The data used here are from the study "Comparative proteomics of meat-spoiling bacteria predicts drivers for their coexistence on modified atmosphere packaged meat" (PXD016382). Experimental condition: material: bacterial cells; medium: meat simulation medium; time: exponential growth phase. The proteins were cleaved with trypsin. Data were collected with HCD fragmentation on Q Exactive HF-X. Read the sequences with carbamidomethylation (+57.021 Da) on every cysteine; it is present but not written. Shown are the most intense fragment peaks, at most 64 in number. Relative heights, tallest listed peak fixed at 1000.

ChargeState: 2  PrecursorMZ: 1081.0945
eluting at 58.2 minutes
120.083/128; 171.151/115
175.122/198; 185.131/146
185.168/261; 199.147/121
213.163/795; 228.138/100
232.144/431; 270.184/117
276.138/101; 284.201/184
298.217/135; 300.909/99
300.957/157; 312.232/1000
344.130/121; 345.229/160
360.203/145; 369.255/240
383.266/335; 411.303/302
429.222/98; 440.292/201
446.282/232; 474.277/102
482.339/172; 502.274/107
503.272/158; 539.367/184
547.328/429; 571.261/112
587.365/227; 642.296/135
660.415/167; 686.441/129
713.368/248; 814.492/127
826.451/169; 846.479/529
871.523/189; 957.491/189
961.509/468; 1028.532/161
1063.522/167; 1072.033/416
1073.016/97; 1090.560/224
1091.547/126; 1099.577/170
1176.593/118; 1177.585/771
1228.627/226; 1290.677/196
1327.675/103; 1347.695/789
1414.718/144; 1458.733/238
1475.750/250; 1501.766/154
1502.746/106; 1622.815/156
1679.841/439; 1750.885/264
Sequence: IVVVAGFQGLSEN(+0.98)GEITTLGR
Est. probability: 0.99
Also possible: none
PTMs: deamidation on N13
Elemental formula: C95H157N25O32
Matched intensity: 68%
Bond coverage: 18 of 20
Peaks accounted for:
- 120.08: F immonium
- 171.15: int VV-CO
- 175.12: y1
- 185.17: a2
- 199.15: int VV
- 213.16: b2
- 228.14: int VAG
- 232.14: y2
- 270.18: int VVA
- 276.14: int FQ
- 298.22: int VVV
- 312.23: b3
- 345.23: y3
- 369.26: int VVVA
- 411.30: b4
- 446.28: y4
- 482.34: b5
- 539.37: b6
- 547.33: y5
- 660.42: y6
- 814.49: b8
- 846.48: y8
- 871.52: b9
- 961.51: y9
- 1090.56: y10
- 1177.59: y11
- 1290.68: y12
- 1347.70: y13
- 1458.73: y14-NH3
- 1475.75: y14
- 1501.77: b15
- 1622.82: y15
- 1679.84: y16
- 1750.89: y17